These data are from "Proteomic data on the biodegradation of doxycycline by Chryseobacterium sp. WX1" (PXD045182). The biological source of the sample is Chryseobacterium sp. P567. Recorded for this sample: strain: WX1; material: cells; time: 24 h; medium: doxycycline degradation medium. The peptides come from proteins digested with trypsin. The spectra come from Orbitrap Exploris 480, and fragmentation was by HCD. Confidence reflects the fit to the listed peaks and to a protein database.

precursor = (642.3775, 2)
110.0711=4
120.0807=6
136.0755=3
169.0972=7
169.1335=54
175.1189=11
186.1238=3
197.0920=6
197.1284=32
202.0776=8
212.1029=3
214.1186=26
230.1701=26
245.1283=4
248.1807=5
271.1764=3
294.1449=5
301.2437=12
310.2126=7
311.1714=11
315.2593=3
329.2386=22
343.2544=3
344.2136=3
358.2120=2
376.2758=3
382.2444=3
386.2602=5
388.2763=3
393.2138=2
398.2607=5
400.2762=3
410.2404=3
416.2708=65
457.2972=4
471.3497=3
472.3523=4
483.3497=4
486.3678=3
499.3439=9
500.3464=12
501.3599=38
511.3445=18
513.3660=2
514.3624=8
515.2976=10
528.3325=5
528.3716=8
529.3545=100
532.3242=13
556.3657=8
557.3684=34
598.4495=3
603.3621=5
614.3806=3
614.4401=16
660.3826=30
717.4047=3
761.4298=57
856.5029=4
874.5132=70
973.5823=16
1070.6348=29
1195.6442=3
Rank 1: VNPVLTGAPFLR
ID confidence: 99%
Not ruled out: nothing close
Chemical formula: C60H98N16O15
Calculated monoisotopic mass: 1282.7398 Da
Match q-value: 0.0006
Neutral mass: 1282.740 Da
Residues the ladder does not order: V1-N2, P9-L11
Assigned peaks:
110.0711=4 n/a
120.0807=6 imm F
136.0755=3 n/a
169.0972=7 n/a
169.1335=54 n/a
175.1189=11 y1
186.1238=3 a2
197.0920=6 b2-NH3
197.1284=32 n/a
202.0776=8 n/a
212.1029=3 n/a
214.1186=26 b2
230.1701=26 n/a
245.1283=4 n/a
248.1807=5 n/a
271.1764=3 y2-NH3
294.1449=5 b3-NH3
301.2437=12 n/a
310.2126=7 internal-PVL
311.1714=11 b3
315.2593=3 n/a
329.2386=22 n/a
343.2544=3 n/a
344.2136=3 n/a
358.2120=2 internal-PFL
376.2758=3 n/a
382.2444=3 a4
386.2602=5 n/a
388.2763=3 n/a
393.2138=2 b4-NH3
398.2607=5 n/a
400.2762=3 n/a
410.2404=3 b4
416.2708=65 n/a
457.2972=4 n/a
471.3497=3 n/a
472.3523=4 n/a
483.3497=4 n/a
486.3678=3 n/a
499.3439=9 n/a
500.3464=12 n/a
501.3599=38 n/a
511.3445=18 n/a
513.3660=2 n/a
514.3624=8 n/a
515.2976=10 y4-NH3
528.3325=5 n/a
528.3716=8 n/a
529.3545=100 n/a
532.3242=13 y4
556.3657=8 n/a
557.3684=34 n/a
598.4495=3 n/a
603.3621=5 y5
614.3806=3 n/a
614.4401=16 n/a
660.3826=30 y6
717.4047=3 n/a
761.4298=57 y7
856.5029=4 y8-H2O
874.5132=70 y8
973.5823=16 y9
1070.6348=29 y10
1195.6442=3 n/a